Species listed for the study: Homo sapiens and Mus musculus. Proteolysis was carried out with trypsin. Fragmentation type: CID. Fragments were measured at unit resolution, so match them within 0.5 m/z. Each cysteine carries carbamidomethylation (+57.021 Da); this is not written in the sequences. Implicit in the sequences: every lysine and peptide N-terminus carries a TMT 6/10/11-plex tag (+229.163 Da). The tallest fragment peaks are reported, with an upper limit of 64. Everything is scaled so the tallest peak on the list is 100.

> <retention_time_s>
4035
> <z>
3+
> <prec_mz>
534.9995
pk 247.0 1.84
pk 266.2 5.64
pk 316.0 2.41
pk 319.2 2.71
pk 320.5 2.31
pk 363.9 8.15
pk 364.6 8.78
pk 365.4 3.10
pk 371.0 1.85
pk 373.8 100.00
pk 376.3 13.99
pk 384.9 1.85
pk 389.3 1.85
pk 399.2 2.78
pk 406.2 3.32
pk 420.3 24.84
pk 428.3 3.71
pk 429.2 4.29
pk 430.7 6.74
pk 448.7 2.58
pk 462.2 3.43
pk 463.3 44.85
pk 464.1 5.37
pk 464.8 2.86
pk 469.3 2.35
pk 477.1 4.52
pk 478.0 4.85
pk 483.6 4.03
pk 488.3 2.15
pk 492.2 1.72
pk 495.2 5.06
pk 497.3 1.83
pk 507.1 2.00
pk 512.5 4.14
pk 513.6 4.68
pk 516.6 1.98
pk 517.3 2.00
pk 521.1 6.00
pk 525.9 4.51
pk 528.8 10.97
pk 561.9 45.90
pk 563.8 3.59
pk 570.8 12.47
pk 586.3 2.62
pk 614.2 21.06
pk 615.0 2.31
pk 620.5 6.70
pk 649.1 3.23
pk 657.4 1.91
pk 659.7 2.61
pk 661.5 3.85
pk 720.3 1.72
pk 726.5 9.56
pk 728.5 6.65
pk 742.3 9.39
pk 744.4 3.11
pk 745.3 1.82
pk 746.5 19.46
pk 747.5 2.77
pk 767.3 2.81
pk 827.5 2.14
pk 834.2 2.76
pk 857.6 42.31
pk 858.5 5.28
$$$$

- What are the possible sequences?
  LNSLSIPSVSK (prob. 0.99)

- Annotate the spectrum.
  376.3 is y1, 463.3 is y2, 746.5 is y5, 373.8 is y5^2, 744.4 is b5, 857.6 is b6, 570.8 is b9^2, 614.2 is b10^2, 726.5 is b5-18, 363.9 is b5-18^2, 420.3 is b6-18^2, 561.9 is b9-18^2, 464.1 is y2 isotope, 745.3 is b5 isotope, 747.5 is y5 isotope, 858.5 is b6 isotope

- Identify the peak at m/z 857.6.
  That's b6 at m/z 857.6, in other words the first 6 residues (LNSLSI), charge 1+.

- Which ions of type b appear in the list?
  b5, b6, b9 and b10.

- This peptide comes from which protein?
  Guided entry of tail-anchored proteins factor CAMLG (Camlg, P49070, Mus musculus), residues 71 to 81.